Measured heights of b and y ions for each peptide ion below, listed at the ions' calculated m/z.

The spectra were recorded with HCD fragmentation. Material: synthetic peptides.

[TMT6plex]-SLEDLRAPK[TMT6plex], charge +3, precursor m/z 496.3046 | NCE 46
[237.1679,15.0] y2++
[317.2022,54.0] b1
[350.7370,6.0] y4++
[376.2757,57.0] y1
[407.2790,56.0] y5++
[430.2863,29.0] b2
[464.7925,2.0] y6++
[472.2741,4.0] b6++
[473.3285,83.0] y2
[529.3138,2.0] y7++
[544.3656,27.0] y3
[559.3289,40.0] b3
[585.8558,1.0] y8++
[674.3558,100.0] b4
[787.4399,9.0] b5

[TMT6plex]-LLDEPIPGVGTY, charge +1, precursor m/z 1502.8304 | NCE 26
[343.2543,3.0] b1
[456.3383,4.0] b2
[571.3653,22.0] b3
[593.2930,24.0] y6
[700.4079,24.0] b4
[797.4606,8.0] b5
[803.4298,7.0] y8
[910.5447,100.0] b6
[932.4724,3.0] y9
[1007.5975,2.0] b7
[1064.6189,6.0] b8
[1160.5834,4.0] y11
[1163.6874,28.0] b9
[1220.7089,4.0] b10
[1321.7565,10.0] b11

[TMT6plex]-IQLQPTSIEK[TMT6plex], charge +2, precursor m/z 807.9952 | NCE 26
[343.2543,32.4] b1
[376.2757,24.3] y1
[471.3128,27.0] b2
[505.3183,13.5] y2
[584.3969,29.7] b3
[618.4024,5.4] y3
[705.4344,5.4] y4
[712.4555,83.8] b4
[806.4821,2.7] y5
[903.5349,100.0] y6
[910.5559,5.4] b6
[997.5880,5.4] b7
[1031.5934,21.6] y7
[1110.6720,5.4] b8
[1144.6775,21.6] y8
[1239.7146,13.5] b9
[1272.7361,27.0] y9

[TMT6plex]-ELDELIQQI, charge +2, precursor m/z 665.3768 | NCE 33
[132.1019,4.0] y1
[260.1605,13.0] y2
[359.2128,4.0] b1
[388.2191,4.0] y3
[472.2969,4.0] b2
[587.3238,10.0] b3
[716.3664,46.0] b4
[829.4504,100.0] b5
[942.5345,52.0] b6
[1070.5931,18.0] b7

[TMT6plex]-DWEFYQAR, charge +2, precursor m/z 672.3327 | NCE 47
[175.1190,70.0] y1
[246.1561,15.0] y2
[345.1971,82.0] b1
[374.2146,5.0] y3
[531.2765,36.0] b2
[537.2780,7.0] y4
[660.3190,100.0] b3
[684.3464,15.0] y5
[807.3875,28.0] b4
[813.3890,4.0] y6
[970.4508,3.0] b5
[999.4683,15.0] y7

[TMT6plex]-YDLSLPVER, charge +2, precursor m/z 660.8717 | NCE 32
[175.1190,96.0] y1
[304.1616,5.0] y2
[393.2336,22.0] b1
[500.2827,24.0] y4
[508.2605,91.0] b2
[613.3668,9.0] y5
[621.3445,18.0] b3
[700.3988,21.0] y6
[708.3766,53.0] b4
[813.4828,91.0] y7
[821.4606,100.0] b5
[918.5134,6.0] b6
[928.5098,35.0] y8
[1017.5818,21.0] b7
[1146.6244,35.0] b8

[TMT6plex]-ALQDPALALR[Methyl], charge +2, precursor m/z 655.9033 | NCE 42
[189.1346,61.0] y1
[301.2073,44.0] b1
[302.2187,6.0] y2
[373.2558,3.0] y3
[414.2914,20.0] b2
[486.3398,2.0] y4
[542.3500,14.0] b3
[557.3770,2.0] y5
[654.4297,100.0] y6
[657.3769,63.0] b4
[754.4297,2.0] b5
[769.4567,2.0] y7
[825.4668,21.0] b6
[897.5153,2.0] y8
[938.5508,6.0] b7
[1009.5880,4.0] b8
[1010.5993,4.0] y9

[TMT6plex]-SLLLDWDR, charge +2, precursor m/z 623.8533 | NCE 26
[175.1190,47.0] y1
[317.2022,5.0] b1
[430.2863,6.0] b2
[476.2252,93.0] y3
[543.3704,9.0] b3
[591.2521,2.0] y4
[656.4544,8.0] b4
[704.3362,5.0] y5
[771.4814,100.0] b5
[817.4203,4.0] y6
[930.5043,5.0] y7
[957.5607,5.0] b6
[1072.5876,45.0] b7

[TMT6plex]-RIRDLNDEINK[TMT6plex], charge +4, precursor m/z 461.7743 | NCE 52
[193.6393,18.2] b1++
[219.1570,10.6] b3+++
[257.4993,56.1] b4+++
[328.2319,24.2] b3++
[333.2083,15.1] b6+++
[371.5506,7.6] b7+++
[376.2757,100.0] y1
[385.7454,21.2] b4++
[442.2874,10.6] b5++
[490.3187,86.4] y2
[499.3088,34.8] b6++
[556.8223,19.7] b7++

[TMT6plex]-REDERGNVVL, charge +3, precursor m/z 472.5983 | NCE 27
[132.1019,38.7] y1
[231.1703,16.1] y2
[258.1606,3.2] b2++
[315.6741,58.1] b3++
[380.1954,3.2] b4++
[458.2459,9.7] b5++
[543.7781,16.1] b7++
[593.3123,100.0] b8++
[630.3409,6.5] b3
[642.8466,67.7] b9++
[786.4468,9.7] y7